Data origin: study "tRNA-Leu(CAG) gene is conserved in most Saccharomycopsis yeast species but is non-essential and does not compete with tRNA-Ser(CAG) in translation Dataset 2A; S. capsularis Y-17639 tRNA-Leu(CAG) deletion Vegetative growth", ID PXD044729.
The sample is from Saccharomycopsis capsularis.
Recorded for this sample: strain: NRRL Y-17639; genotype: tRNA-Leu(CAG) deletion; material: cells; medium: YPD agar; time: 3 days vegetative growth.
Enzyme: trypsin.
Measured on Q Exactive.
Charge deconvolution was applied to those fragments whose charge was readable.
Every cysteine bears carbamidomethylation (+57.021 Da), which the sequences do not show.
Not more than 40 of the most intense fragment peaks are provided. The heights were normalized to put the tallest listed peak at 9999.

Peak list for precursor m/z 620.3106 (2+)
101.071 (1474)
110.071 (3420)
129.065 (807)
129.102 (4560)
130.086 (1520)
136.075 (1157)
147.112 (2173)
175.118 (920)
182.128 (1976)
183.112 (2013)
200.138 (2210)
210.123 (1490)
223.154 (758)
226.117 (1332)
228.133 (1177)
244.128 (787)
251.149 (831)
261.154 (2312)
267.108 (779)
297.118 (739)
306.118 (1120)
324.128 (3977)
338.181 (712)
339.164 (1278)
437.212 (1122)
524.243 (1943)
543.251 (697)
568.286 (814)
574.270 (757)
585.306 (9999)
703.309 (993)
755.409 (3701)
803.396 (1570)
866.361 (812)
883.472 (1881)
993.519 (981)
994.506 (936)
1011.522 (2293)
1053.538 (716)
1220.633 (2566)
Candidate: AN(deam)HIHEYLNK
Confidence: 95%
Modified residues: deamidation on N2 | Formula: C55H82N16O17 | Monoisotopic mass: 1238.6044 Da | Mass error: +1.8 ppm | Bonds covered: 7 of 9 | From protein: Proteasome subunit beta (DASC09_045120, A0AAV5QRH1) | Position in protein: 120-129 | Residues the ladder does not order: A1-N2, Y7-L8
Ions assigned: y1 147.112 | y2 261.154 | y6 803.396 | y8 1053.538 | b3 324.128 | b4 437.212 | b5 574.270 | b6 703.309 | y1-18 129.102 | y1-17 130.086 | y2-17 244.128 | b3-18 306.118 | internal-IHEY 543.251 | imm H 110.071 | imm Y 136.075